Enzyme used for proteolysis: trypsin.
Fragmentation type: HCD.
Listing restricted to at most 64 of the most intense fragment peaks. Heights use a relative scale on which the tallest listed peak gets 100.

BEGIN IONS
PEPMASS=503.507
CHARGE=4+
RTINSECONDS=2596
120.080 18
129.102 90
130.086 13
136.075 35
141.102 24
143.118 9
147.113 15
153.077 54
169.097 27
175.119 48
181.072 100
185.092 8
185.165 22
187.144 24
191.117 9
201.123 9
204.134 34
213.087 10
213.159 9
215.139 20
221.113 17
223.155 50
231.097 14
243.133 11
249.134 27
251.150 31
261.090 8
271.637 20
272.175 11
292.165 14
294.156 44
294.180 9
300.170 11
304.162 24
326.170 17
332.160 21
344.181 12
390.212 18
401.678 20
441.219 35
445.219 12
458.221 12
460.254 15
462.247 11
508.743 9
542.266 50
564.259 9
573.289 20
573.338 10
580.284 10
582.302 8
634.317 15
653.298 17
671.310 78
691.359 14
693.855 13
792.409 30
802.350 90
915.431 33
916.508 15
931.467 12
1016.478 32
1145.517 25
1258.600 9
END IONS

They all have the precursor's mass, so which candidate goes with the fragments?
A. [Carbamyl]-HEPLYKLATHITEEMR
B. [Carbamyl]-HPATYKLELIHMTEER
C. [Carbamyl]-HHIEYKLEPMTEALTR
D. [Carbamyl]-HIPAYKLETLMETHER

The answer is D.

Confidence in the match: 0.99
Peak labels: {"175.119": "y(1)", "304.162": "y(2)", "441.219": "y(3)", "221.113": "y(3)++", "542.266": "y(4)", "271.637": "y(4)++", "671.310": "y(5)", "802.350": "y(6)", "401.678": "y(6)++", "915.431": "y(7)", "458.221": "y(7)++", "1016.478": "y(8)", "508.743": "y(8)++", "1145.517": "y(9)", "1258.600": "y(10)", "693.855": "y(11)++", "573.289": "y(14)+++", "181.072": "b(1)", "294.156": "b(2)", "462.247": "b(4)", "653.298": "y(5)-H2O", "564.259": "y(9)-H2O++", "153.077": "a(1)", "141.102": "int PA-CO", "169.097": "int PA", "187.144": "int TL-CO", "213.087": "int ET-H2O", "215.139": "int TL", "231.097": "int ET", "243.133": "int LE", "261.090": "int ME", "292.165": "int YK", "326.170": "int LET-H2O", "332.160": "int PAY", "344.181": "int LET", "460.254": "int PAYK", "573.338": "int PAYKL", "136.075": "immonium Y"}